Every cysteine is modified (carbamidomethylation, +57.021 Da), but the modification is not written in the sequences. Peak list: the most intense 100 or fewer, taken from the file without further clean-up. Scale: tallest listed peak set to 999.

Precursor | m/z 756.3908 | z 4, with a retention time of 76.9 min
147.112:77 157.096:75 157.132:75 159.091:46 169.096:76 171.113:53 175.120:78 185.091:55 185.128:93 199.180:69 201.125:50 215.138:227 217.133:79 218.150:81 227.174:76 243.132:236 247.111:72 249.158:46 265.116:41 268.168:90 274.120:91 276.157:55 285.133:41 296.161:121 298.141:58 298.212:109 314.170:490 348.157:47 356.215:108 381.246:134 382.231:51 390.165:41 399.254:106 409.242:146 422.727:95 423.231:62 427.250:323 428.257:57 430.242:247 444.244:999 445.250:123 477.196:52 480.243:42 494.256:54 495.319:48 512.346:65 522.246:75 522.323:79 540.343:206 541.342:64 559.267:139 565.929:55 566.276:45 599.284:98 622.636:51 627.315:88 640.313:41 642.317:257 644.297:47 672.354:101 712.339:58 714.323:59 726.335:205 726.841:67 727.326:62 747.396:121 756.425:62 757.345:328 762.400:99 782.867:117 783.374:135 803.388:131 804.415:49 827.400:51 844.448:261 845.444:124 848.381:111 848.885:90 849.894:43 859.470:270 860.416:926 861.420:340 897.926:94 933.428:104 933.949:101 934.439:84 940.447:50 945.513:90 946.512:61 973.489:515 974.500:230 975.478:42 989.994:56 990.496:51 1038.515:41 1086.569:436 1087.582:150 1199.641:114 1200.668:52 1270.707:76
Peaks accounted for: 147.112 -> y_1 +K, 218.150 -> y_2 +A, 480.243 -> y_4 +FD, 747.396 -> y_7 +PAV, 844.448 -> y_8 +P, 422.727 -> y_8^2+, 945.513 -> y_9 +T, 644.297 -> b_6, 726.335 -> b_13^2+, 782.867 -> b_14^2+ +L, 522.246 -> b_14^3+, 848.381 -> b_15^2+ +M, 565.929 -> b_15^3+, 897.926 -> b_16^2+ +V, 933.428 -> b_17^2+ +A, 622.636 -> b_17^3+, 989.994 -> b_18^2+ +L, 201.125 -> y_2-17, 423.231 -> y_8^2+ iso1, 726.841 -> b_13^2+ iso1, 783.374 -> b_14^2+ iso1, 845.444 -> y_8 iso1, 848.885 -> b_15^2+ iso1, 946.512 -> y_9 iso1, 990.496 -> b_18^2+ iso1
Potential peptides:
1. DDLKGDLSGHFEHLMVALVTPPAVFDAK (confidence 0.90)
Formula: C137H212N34O41S
Monoisotopic mass: 3021.5270 Da
Matched intensity: 18%
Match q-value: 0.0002
From protein: Annexin A3 (ANXA3, P12429)
Observed mass: 3021.534 Da
Likely interfering peptide: ELAILLGMLDPAEK, charge 2, m/z 756.92; its peaks: 243.132 -> b_2, 314.170 -> b_3, 427.250 -> b_4, 444.244 -> y_4, 559.267 -> y_5, 672.354 -> y_6, 803.388 -> y_7, 860.416 -> y_8, 1270.707 -> y_12

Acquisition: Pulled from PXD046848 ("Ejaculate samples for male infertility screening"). This sample is of Homo sapiens origin. The sample: material: seminal plasma; clinical group: healthy normozoospermic fertile. Enzyme: trypsin. Which instrument? Q Exactive HF.